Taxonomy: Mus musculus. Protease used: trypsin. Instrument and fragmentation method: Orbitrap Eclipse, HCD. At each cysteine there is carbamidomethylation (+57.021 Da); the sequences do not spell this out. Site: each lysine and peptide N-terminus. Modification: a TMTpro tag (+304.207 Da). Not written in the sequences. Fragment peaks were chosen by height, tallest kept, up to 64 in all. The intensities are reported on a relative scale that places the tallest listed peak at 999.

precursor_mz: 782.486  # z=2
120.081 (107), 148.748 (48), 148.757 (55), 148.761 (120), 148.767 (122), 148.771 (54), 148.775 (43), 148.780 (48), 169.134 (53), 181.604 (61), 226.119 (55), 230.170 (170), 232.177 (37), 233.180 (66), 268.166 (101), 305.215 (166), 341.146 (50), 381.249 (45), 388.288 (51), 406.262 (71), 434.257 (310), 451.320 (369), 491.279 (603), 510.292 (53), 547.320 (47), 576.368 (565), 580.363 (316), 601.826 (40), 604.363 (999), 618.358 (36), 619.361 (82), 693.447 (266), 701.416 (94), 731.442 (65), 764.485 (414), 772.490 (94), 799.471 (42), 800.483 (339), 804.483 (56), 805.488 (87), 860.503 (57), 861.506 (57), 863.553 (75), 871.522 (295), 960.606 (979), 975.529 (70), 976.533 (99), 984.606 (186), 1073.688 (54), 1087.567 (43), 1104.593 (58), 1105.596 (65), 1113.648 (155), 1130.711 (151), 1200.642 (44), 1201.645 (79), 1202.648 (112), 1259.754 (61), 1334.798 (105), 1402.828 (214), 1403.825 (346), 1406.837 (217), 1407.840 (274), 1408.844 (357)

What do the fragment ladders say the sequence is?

The precursor, m/z 782.486 with charge state 2+, has neutral mass 1562.957 Da.

y ladder from the C-terminus, baseline water + proton = 19.018:
y1 451.320: +432.302 = K(+304.21)
y2 580.363: +129.043 = E
y3 693.447: +113.084 = L/I
y4 764.485: +71.038 = A
y5 863.553: +99.068 = V
y6 960.606: +97.053 = P
y7 1073.688: +113.082 = L/I
y8 1130.711: +57.023 = G
Remainder from the last y ion to MH+: 433.25 = E with the terminal +304.21

b-ion ladder, read starting at the N-terminus, from a single proton (1.007):
b1 434.257: +433.250 = E with the terminal +304.21
b2 491.279: +57.022 = G
b3 604.363: +113.084 = L/I
b4 701.416: +97.053 = P
b5 800.483: +99.067 = V
b6 871.522: +71.039 = A
b7 984.606: +113.084 = L/I
b8 1113.648: +129.042 = E
Spacing between the final b ion and MH+ minus water: 432.31 = K(+304.21)

The peptide that matches is EGLPVALEK, with a calculated mass of 1562.953 Da. The mass differences alone cannot distinguish L from I.

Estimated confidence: very strong, 99%
Fragment assignments:
| m/z | ion |
|---|---|
| 268.166 | internal GLP |
| 305.215 | whole tag |
| 381.249 | internal LPVA |
| 406.262 | a_1 |
| 434.257 | b_1 |
| 451.320 | y_1 |
| 491.279 | b_2 |
| 510.292 | internal PVALE |
| 576.368 | a_3 |
| 580.363 | y_2 |
| 604.363 | b_3 |
| 693.447 | y_3 |
| 701.416 | b_4 |
| 764.485 | y_4 |
| 772.490 | a_5 |
| 800.483 | b_5 |
| 863.553 | y_5 |
| 871.522 | b_6 |
| 960.606 | y_6 |
| 984.606 | b_7 |
| 1073.688 | y_7 |
| 1113.648 | b_8 |
| 1130.711 | y_8 |